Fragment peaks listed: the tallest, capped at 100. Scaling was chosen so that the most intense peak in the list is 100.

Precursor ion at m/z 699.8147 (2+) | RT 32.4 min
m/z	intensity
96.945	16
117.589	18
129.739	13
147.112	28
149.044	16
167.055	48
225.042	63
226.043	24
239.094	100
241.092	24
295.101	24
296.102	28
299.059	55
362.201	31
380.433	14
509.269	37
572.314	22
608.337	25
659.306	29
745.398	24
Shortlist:
#1 QAM(ox)C(cam)FHVFGGTK (90%)
Modifications: oxidation on M3 and carbamidomethylation on C4 | Chemical formula: C61H91N17O17S2 | Mass error: -5.1 ppm | Cleavages seen: 5 of 11 | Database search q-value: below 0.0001 | Source protein: Large ribosomal subunit protein uL14 (rplN, A0A0K2G9V3) | Location: 18-29 | Organism: Nitrospira moscoviensis | Stretches of unproven order: Q1-F5, G9-T11
Peak annotations:
- 147.112: y1
- 362.201: y4
- 509.269: y5
- 608.337: y6
- 745.398: y7

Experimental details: In terms of species, the sample is from Nitrospira moscoviensis. Cleavage enzyme: trypsin. The experiment used Q Exactive as its mass spectrometer.